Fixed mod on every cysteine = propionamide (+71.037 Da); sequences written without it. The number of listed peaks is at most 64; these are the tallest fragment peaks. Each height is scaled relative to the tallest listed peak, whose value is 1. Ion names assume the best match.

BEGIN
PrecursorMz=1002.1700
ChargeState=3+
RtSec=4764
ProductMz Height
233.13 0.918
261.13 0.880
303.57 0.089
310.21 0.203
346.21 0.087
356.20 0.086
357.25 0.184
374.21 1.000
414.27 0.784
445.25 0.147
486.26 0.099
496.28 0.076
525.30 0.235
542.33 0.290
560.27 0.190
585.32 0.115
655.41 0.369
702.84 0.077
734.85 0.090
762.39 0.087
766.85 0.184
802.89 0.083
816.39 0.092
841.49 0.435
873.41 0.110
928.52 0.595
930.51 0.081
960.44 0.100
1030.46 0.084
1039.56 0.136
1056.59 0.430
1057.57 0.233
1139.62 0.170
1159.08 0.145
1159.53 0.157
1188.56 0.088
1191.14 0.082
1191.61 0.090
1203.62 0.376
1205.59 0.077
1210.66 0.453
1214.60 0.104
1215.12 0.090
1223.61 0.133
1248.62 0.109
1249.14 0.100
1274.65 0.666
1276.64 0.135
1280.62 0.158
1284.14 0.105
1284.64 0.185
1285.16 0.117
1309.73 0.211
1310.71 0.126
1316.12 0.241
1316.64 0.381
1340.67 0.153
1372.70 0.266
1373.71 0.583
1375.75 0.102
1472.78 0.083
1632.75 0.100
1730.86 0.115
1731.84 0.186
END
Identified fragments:
y3 357.25
y4 414.27
y5 542.33
y6 655.41
y7 841.49
y8 928.52
y9 1056.59
y10 1203.62
y11 1274.65
y12 1373.71
y13 1472.78
y20(2+) 1159.08
y22(2+) 1280.62
y23(2+) 1316.12
y24(2+) 1372.70
b2 261.13
b3 374.21
b4 445.25
b5 560.27
b8 873.41
b9 960.44
b13(2+) 766.85
b14(2+) 816.39
b15 1730.86
y5-17 525.30
y9-17 1039.56
y10-64 1139.62
y11-64 1210.66
y12-64 1309.73
y21-17(2+) 1214.60
y22-64(2+) 1248.62
y23-64(2+) 1284.14
b3-64 310.21
b3-18 356.20
b18-17(2+) 1030.46
a2 233.13
a3 346.21
internal-KEEV 486.26
y23-64(2+) M+1 1284.64
Sequence: M(ox)LLADQGQSWKEEVVAM(ox)QSWLQGPLK
Probability correct: 0.99
Modifications: oxidation on M1 and oxidation on M17
Elemental formula: C133H210N34O41S2
Theoretical neutral mass: 3003.4834 Da
Precursor error: +1.6 ppm
Backbone bonds with an ion: 18 of 25
Precursor neutral mass: 3003.488 Da
Residues whose order the peaks leave open: M1-L2, G7-Q8, W10-E13, P24-K26

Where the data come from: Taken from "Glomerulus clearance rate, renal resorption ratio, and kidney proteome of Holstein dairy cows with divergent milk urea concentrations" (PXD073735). organism=Bos taurus. Experimental condition: strain: German Holstein; material: kidney cortex and medulla; medium: total mixed ration, 15% crude protein. Digestion protease: trypsin. Spectra were acquired on Q Exactive HF.